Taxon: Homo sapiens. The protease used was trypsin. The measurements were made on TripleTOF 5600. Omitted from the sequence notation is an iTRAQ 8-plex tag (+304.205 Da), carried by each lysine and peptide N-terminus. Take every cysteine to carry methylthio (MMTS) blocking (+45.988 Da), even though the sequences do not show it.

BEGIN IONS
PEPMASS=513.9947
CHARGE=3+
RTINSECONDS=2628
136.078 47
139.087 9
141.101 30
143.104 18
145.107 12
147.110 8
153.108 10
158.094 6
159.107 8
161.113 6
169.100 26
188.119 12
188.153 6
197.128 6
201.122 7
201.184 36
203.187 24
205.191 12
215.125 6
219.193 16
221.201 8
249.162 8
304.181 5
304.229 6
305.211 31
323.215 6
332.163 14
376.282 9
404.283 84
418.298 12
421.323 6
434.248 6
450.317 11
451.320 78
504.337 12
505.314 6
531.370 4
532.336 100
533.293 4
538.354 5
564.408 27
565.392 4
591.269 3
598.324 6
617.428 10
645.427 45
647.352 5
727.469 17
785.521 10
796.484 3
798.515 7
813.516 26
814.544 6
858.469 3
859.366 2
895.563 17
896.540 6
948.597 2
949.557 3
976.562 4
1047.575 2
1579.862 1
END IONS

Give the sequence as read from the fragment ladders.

In neutral form, the 3+ precursor at m/z 513.9947 has a mass of 1538.962 Da.

Starting from water plus a proton (19.018), the y series reads from the C-terminus:
y1 451.320: +432.302 = K(+304.21)
y2 564.408: +113.088 = L/I
y3 727.469: +163.061 = Y
y4 798.515: +71.046 = A
y5 895.563: +97.048 = P
Final y -> MH+: 644.41 = a gap, left open

With a proton (1.007) as the starting point, the b ladder from the N-terminus reads:
b1 404.283: +403.276 = V with the terminal +304.21
b2 532.336: +128.053 = Q
b3 645.427: +113.091 = L/I
b5 813.516: +168.089 = possibly A + P
Taking water and the last b ion from MH+ leaves 708.44 = a gap, left open

The spectrum matches VQLPAYLK, whose calculated mass is 1538.965 Da. The mass differences alone cannot distinguish L from I.

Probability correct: 99%
Ion assignments: 451.320 [y1]; 564.408 [y2]; 727.469 [y3]; 798.515 [y4]; 895.563 [y5]; 404.283 [b1]; 532.336 [b2]; 645.427 [b3]; 813.516 [b5]; 796.484 [b5-NH3]; 376.282 [a1]; 617.428 [a3]; 785.521 [a5]; 332.163 [internal PAY]; 136.078 [Y immonium]